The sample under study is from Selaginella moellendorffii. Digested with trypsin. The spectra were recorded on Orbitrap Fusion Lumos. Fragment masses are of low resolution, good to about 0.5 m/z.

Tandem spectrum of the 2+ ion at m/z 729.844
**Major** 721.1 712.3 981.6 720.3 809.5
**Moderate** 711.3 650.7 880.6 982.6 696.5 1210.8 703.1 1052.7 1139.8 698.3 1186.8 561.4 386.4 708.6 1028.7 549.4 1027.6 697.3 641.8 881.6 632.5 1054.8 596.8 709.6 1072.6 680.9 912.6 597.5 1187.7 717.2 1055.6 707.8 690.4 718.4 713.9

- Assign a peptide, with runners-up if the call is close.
  FTASATATM(+15.99)ADIDK - 0.99

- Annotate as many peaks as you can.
  prec-H2O++ 721.1 | y9 981.6 | y7 809.5 | y8 880.6 | y9 isotope 982.6 | y12 1210.8 | y10 1052.7 | y11 1139.8 | b6-H2O or y5 561.4 | y6 708.6 | y8 isotope 881.6 | b7-H2O 632.5 | y6-H2O 690.4